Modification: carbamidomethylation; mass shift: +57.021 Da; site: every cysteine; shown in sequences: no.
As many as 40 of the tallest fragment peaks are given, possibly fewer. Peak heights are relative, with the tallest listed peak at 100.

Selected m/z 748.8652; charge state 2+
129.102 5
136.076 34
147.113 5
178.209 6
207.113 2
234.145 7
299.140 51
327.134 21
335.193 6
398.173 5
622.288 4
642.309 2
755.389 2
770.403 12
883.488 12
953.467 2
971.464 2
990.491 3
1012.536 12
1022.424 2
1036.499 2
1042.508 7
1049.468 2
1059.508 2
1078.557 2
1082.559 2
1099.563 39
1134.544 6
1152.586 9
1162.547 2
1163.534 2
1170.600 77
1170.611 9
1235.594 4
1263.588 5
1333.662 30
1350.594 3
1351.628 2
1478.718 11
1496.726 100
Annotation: none made
Peptide candidates: not identified
Neutral mass: 1495.716 Da

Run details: The study covers Spodoptera frugiperda and Trichoplusia ni. The sample: strain: High Five; material: cells; extract: tryptic peptides, high pH reversed-phase prefractionated; method: MaxQuant Andromeda peak list, HCD FTMS. The peptides come from proteins digested with trypsin. Fragment peaks have been charge-reduced to 1+ wherever their charge could be determined.